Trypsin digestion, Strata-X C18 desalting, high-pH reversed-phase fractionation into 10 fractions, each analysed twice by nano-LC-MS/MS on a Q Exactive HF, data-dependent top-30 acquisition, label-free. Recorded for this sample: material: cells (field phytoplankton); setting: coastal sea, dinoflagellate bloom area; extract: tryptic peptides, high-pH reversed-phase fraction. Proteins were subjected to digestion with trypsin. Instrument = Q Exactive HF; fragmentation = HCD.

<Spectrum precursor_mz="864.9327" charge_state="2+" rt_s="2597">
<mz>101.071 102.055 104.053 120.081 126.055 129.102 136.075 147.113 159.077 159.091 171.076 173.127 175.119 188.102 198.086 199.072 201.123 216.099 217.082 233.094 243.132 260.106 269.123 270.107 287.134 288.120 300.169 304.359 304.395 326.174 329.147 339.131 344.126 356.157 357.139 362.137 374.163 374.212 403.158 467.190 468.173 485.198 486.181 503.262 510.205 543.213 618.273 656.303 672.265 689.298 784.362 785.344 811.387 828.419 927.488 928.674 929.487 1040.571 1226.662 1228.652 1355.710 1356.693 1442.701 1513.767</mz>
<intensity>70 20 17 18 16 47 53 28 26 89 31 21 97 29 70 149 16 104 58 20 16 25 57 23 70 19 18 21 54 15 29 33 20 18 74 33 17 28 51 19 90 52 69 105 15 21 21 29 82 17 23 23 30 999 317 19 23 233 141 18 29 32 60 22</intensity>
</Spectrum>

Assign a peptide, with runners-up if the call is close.
QSASEWLVPLDEQAR
Estimated probability: 99%

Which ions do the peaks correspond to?
101.071: a1 | 102.055: E immonium | 159.077: internal SA | 159.091: W immonium | 175.119: y1 | 188.102: a2 | 198.086: b2-H2O | 199.072: b2-NH3 | 216.099: b2 | 217.082: internal SE | 269.123: b3-H2O | 270.107: b3-NH3 | 287.134: b3 | 288.120: internal ASE | 300.169: internal WL | 329.147: internal EQA | 356.157: b4-H2O | 357.139: b4-NH3 | 374.163: b4 | 374.212: y3 | 403.158: internal SEW | 485.198: b5-H2O | 486.181: b5-NH3 | 503.262: y4 | 618.273: y5 | 672.265: b6-NH3 | 689.298: b6 | 784.362: b7-H2O | 785.344: b7-NH3 | 811.387: y7-NH3 | 828.419: y7 | 927.488: y8 | 1040.571: y9 | 1226.662: y10 | 1355.710: y11 | 1442.701: y12 | 1513.767: y13

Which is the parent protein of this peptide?
Pyruvate phosphate dikinase AMP/ATP-binding domain-containing protein (PCOR1329_LOCUS40041, A0ABN9TKT4, Prorocentrum cordatum), residues 61 to 75.

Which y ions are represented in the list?
y1, y3, y4, y5, y7, y8, y9, y10, y11, y12 and y13.